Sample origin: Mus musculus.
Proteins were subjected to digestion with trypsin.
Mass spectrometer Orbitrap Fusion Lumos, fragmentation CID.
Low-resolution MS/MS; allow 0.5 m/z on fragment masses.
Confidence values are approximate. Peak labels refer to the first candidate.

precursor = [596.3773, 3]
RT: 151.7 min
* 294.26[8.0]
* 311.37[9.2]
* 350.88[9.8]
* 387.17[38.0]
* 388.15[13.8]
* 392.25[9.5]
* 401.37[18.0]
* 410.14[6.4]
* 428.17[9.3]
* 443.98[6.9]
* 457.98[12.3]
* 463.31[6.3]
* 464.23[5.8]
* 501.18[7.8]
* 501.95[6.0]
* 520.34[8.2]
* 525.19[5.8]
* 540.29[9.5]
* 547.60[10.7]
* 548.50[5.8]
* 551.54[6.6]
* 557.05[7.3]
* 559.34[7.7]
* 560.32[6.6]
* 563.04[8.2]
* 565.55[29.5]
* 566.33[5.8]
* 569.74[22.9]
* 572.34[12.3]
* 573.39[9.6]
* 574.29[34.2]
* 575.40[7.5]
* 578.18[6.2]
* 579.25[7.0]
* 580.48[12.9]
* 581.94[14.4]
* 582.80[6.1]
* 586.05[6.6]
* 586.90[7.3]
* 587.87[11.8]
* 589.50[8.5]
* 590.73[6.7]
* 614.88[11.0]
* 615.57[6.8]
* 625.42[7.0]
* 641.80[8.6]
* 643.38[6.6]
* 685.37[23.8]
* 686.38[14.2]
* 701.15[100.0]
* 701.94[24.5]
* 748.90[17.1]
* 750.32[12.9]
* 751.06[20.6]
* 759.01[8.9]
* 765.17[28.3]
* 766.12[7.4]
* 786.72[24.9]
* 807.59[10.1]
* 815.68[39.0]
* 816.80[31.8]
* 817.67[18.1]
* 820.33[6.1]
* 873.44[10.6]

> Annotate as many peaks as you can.
387.17 → y_3
786.72 → y_7
457.98 → b_4++
565.55 → b_6++
701.15 → b_9++
388.15 → y_3 isotope

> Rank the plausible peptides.
(tmt)-K(tmt)ITLSQVGDVLR
Estimated probability: 99%

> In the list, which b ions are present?
b4, b6 and b9.

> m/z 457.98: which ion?
m/z 457.98 is assigned as b_4++, that is, the first 4 residues (KITL), charge 2+.

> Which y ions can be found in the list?
y3 and y7.

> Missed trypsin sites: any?
Cleavage was missed after K1, for a total of 1.